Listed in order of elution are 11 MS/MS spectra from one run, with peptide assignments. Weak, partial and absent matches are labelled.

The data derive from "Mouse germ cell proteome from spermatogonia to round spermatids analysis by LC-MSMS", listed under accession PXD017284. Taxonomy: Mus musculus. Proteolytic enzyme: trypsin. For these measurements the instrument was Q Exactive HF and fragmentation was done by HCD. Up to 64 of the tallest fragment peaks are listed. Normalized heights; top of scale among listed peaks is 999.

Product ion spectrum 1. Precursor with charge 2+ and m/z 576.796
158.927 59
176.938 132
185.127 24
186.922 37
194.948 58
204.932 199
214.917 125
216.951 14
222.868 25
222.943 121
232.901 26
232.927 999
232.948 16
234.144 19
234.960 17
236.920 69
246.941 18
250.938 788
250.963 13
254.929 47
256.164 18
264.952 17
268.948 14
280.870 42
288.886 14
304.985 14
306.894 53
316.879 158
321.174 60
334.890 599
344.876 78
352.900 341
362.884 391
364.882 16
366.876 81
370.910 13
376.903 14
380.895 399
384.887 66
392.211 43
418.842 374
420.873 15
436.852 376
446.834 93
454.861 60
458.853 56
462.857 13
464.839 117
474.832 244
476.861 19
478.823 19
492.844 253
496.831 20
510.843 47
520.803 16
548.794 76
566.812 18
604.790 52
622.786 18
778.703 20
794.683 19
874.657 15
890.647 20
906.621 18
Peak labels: no assignments
Call: unknown
Neutral mass: 1151.577 Da

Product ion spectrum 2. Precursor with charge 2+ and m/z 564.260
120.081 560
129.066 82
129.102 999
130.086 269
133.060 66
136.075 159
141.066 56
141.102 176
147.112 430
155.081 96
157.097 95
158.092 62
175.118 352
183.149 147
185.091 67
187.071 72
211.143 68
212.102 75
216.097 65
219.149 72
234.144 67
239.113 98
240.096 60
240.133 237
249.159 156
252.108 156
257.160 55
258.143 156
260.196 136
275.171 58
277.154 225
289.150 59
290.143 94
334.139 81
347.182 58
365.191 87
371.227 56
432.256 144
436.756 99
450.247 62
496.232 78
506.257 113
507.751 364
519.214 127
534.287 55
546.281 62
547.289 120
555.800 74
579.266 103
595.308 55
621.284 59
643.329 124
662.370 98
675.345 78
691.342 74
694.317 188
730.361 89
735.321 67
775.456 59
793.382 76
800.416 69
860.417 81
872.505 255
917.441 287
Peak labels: no assignments
Call: unknown
Neutral mass: 1126.505 Da

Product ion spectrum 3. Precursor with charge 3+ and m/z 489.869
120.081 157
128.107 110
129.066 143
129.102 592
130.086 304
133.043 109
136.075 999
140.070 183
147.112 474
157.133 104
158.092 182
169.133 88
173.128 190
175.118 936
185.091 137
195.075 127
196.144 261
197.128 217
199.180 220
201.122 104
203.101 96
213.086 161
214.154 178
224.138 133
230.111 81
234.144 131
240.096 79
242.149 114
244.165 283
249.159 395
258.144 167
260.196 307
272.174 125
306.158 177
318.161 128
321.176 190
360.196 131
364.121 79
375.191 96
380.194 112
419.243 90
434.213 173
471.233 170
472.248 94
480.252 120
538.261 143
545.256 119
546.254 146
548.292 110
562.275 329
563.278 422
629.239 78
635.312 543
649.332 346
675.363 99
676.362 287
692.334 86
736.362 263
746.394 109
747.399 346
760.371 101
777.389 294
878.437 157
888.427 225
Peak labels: no assignments
Call: not identified
Neutral mass: 1466.585 Da

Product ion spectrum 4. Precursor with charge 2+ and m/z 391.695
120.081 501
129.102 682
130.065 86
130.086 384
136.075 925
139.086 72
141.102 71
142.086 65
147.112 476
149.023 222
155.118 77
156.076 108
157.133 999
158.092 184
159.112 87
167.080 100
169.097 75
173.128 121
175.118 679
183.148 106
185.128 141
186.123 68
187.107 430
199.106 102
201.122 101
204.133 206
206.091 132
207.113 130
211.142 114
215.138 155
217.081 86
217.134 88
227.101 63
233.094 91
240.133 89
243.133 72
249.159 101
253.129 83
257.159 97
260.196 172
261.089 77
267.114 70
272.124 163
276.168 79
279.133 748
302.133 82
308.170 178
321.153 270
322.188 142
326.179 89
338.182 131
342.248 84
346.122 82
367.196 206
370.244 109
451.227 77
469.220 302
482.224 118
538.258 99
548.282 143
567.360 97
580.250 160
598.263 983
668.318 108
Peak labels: no assignments
Call: not identified
Neutral mass: 781.375 Da

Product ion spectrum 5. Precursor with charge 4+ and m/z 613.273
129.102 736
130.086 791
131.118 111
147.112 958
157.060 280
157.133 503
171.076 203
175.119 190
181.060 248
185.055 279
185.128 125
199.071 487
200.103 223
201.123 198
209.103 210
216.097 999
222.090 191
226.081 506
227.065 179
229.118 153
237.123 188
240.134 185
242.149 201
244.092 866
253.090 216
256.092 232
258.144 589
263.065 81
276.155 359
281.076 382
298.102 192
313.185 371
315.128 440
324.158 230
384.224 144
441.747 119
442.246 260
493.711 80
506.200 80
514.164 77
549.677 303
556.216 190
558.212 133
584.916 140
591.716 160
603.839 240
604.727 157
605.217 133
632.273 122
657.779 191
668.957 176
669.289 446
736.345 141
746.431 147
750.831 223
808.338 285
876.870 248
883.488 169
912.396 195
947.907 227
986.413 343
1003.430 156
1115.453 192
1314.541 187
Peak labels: no assignments
Call: not identified
Neutral mass: 2449.063 Da

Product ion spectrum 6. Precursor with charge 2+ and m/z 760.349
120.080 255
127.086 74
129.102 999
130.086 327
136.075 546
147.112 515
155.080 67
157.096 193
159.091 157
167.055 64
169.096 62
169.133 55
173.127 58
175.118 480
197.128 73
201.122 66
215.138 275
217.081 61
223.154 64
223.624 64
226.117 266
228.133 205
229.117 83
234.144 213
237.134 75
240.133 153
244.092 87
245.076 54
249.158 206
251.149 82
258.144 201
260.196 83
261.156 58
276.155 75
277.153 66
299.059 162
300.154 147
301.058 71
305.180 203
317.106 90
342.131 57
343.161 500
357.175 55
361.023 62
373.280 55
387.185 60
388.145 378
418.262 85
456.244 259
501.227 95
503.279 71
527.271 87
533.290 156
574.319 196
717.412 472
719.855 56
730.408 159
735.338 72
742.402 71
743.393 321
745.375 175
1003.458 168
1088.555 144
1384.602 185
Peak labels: no assignments
Call: no confident match
Neutral mass: 1518.683 Da

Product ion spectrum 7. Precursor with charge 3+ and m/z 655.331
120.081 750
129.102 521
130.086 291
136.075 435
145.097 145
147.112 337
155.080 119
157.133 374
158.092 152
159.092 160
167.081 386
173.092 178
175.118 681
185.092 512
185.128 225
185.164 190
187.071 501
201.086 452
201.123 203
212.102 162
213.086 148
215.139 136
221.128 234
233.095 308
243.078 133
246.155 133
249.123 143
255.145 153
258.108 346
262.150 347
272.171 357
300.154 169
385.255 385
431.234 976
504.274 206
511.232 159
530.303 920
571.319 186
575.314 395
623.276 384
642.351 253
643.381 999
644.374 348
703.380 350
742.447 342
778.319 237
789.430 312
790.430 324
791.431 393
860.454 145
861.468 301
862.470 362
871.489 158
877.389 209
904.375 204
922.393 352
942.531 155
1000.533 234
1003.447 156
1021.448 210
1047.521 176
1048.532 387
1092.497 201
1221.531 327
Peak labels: no assignments
Call: not identified
Neutral mass: 1962.971 Da

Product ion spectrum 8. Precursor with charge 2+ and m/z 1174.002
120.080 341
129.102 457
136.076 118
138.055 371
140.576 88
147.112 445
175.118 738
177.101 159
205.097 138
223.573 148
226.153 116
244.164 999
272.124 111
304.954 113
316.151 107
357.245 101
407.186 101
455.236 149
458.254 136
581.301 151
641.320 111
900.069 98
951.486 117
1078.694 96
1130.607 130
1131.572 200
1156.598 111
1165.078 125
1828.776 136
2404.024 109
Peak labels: no assignments
Call: unknown
Neutral mass: 2345.989 Da

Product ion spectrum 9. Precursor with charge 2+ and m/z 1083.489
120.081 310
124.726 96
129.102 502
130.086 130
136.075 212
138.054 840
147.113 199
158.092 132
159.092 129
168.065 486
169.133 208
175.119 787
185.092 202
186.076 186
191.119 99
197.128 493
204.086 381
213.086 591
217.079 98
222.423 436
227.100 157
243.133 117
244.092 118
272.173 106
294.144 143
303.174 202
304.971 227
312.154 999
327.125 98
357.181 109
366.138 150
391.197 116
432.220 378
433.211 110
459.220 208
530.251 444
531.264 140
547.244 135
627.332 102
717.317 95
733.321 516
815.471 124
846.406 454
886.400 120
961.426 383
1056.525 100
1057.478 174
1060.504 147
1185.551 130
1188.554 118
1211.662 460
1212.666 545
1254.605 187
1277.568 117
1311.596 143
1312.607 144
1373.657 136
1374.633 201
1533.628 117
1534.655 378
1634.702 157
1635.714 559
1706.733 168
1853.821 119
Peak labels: no assignments
Call: unidentified
Neutral mass: 2164.963 Da

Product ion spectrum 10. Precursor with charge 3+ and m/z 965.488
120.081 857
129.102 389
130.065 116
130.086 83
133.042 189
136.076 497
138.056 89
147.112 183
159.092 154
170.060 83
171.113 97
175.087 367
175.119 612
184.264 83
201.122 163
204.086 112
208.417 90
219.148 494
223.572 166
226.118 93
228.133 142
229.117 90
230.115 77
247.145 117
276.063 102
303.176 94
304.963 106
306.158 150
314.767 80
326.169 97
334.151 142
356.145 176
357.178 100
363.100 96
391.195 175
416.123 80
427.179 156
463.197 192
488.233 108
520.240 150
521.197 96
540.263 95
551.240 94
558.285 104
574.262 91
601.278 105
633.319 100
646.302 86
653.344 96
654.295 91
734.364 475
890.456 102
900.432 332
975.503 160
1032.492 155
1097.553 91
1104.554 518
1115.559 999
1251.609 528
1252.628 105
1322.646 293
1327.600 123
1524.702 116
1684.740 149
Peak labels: no assignments
Call: unidentified
Neutral mass: 2893.442 Da
Part of the spectrum fits: FVC(+57.02)DSAFEQITLESER [z=2] - y1 175.119, b2 247.145, y3 391.195, y4 520.240, y5 633.319, y6 734.364, y9 1104.554, y14 1684.740

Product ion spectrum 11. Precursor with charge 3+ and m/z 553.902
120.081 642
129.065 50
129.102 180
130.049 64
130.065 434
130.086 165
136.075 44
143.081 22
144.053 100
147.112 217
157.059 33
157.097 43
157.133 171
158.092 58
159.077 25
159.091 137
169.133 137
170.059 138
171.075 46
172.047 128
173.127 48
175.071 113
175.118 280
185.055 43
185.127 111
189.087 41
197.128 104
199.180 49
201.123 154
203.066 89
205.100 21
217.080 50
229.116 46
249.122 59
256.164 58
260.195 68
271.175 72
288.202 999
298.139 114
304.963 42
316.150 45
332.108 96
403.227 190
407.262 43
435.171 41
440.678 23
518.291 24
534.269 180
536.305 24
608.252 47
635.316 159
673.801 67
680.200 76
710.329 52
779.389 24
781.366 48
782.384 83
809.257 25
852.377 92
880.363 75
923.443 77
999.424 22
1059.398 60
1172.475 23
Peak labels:
136.075: imm(Y)
158.092: y1-NH3
175.071: a2
175.118: y1
185.055: b2-H2O
203.066: b2
271.175: y2-NH3
288.202: y2
298.139: b3-H2O
316.150: b3
403.227: y3
534.269: y4
635.316: y5
Call: DSLYVDGDC(+57.02)TMDIR, firm, 98%
Calculated mass: 1658.6916 Da; Explained intensity: 34%; Bond coverage: 7 of 13; Protein match: Profilin-2 (Pfn2, Q9JJV2); Neutral mass: 1658.684 Da